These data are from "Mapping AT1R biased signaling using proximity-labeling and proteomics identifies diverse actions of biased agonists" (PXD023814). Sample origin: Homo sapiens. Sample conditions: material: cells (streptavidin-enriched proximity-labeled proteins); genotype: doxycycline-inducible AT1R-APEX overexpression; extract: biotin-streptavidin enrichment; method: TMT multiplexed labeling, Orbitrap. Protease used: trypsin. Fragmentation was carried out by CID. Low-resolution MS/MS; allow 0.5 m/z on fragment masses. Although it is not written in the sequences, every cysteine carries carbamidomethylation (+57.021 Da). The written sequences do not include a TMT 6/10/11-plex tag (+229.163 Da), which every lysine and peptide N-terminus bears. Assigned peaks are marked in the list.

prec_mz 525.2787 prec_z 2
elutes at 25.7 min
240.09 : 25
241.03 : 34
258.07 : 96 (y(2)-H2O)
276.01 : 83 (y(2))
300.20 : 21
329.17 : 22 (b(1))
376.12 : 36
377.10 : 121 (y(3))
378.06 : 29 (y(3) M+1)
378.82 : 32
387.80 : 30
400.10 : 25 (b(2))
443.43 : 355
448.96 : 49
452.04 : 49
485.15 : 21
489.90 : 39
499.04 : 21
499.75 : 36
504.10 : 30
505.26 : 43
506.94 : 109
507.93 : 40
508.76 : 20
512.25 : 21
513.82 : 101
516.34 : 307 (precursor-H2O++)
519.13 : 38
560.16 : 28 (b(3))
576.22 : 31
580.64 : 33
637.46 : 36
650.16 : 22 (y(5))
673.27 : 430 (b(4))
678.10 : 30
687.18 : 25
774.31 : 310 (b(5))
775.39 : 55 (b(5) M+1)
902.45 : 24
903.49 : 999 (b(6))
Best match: VACITEQ - 99%
Modified residues: only the fixed ones
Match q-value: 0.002
Protein: Dolichyl-diphosphooligosaccharide--protein glycosyltransferase subunit 1 (RPN1, P04843)
Neutral mass: 1048.543 Da
Order not shown by the fragments: none